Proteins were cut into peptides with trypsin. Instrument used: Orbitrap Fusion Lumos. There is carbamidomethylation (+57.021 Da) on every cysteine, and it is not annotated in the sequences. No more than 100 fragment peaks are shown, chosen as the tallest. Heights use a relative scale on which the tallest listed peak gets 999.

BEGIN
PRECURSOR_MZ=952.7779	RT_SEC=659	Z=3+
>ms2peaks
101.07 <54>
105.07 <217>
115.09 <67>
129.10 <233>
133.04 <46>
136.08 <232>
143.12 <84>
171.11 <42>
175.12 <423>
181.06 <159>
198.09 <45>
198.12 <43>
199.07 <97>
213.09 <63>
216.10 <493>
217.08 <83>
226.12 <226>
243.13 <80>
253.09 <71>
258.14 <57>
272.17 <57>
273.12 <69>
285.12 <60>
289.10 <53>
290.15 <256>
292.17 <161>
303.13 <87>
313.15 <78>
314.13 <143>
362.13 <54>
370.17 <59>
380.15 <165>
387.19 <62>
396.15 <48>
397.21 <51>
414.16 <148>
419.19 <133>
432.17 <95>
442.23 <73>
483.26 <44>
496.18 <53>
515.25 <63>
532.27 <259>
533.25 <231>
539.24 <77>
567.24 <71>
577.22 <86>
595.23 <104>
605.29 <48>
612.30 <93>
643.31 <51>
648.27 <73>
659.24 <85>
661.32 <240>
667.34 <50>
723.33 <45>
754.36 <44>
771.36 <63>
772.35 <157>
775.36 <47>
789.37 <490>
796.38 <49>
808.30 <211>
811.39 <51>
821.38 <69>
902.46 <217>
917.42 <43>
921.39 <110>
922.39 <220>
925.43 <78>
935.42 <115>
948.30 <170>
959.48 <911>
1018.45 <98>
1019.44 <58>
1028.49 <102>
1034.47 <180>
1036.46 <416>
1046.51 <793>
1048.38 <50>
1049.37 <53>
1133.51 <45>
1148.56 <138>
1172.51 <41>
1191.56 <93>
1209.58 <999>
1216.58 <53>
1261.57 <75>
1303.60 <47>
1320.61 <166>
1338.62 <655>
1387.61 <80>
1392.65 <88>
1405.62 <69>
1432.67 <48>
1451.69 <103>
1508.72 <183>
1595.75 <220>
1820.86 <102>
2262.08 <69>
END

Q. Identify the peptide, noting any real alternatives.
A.
1. SQSEYKPDTPQSGLEYSGIQELEDR	99%

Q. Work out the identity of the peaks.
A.
101.07,Q immonium
136.08,Y immonium
143.12,internal GL-CO
171.11,internal GL
175.12,y1
198.09,b2-H2O
198.12,internal PQ-CO
199.07,b2-NH3
213.09,internal PD
216.10,b2
217.08,internal SE
226.12,internal PQ
243.13,internal LE
258.14,internal SGL
273.12,y2-NH3
285.12,b3-H2O
290.15,y2
292.17,internal YK
303.13,b3
313.15,internal PQS
314.13,internal PDT
362.13,internal SEY-H2O
370.17,internal PQSG
380.15,internal SEY
387.19,internal SGLE
414.16,b4-H2O
419.19,y3
432.17,b4
442.23,internal KPDT
515.25,y4-NH3
532.27,y4
539.24,internal PDTPQ
567.24,a5
577.22,b5-H2O
595.23,b5
605.29,y10^2+
612.30,internal PQSGLE
643.31,y5-H2O
661.32,y5
723.33,b6
771.36,y6-H2O
772.35,y6-NH3
789.37,y6
902.46,y7
935.42,b8
959.48,y8
1018.45,b9-H2O
1019.44,b9-NH3
1028.49,y9-H2O
1034.47,b19^2+
1036.46,b9
1046.51,y9
1133.51,b10
1191.56,y10-H2O
1209.58,y10
1261.57,b11
1320.61,y11-H2O
1338.62,y11
1387.61,b13-H2O
1405.62,b13
1451.69,y12
1508.72,y13
1595.75,y14
1820.86,y16
2262.08,y20

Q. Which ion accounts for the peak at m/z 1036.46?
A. At m/z 1036.46 the ion is b9, which denotes the first 9 residues (SQSEYKPDT), charge 1+.

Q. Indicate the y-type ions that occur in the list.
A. y1, y2, y3, y4, y5, y6, y7, y8, y9, y10, y11, y12, y13, y14, y16 and y20.

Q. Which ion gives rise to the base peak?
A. Peak m/z 1209.58 -> y10: the last 10 residues (YSGIQELEDR), charge 1+.